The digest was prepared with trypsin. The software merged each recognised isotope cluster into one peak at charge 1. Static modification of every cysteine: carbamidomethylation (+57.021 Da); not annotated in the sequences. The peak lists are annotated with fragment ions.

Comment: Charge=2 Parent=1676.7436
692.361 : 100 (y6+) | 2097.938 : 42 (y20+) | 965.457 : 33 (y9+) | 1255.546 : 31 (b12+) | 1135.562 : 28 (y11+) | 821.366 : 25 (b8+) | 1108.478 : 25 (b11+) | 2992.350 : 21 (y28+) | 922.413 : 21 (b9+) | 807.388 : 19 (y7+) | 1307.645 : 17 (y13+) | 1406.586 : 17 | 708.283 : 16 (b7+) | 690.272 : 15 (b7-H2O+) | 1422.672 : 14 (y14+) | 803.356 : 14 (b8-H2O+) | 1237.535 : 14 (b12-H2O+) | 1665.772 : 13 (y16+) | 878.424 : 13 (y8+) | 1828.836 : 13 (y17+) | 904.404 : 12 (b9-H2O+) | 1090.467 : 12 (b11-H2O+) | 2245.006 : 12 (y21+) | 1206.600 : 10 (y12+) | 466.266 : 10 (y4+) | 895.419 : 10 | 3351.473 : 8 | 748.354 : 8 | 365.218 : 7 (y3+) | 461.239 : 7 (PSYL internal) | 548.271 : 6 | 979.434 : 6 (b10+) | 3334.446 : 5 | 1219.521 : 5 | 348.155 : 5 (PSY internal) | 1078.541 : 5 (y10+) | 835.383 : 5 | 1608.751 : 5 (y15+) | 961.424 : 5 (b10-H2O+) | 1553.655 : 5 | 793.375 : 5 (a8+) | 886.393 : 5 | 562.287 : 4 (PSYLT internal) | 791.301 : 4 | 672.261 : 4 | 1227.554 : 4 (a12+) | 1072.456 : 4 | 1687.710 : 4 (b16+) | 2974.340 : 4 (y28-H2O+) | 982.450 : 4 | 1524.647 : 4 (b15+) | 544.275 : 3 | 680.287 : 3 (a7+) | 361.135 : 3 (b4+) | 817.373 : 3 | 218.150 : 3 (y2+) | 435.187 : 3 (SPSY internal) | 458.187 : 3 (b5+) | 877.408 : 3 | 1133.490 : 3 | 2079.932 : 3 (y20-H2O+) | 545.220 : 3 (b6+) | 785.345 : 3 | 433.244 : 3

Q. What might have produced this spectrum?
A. {"SGESPSYLTGEFPGDYGWDTAGLSADPETFAK": "99%"}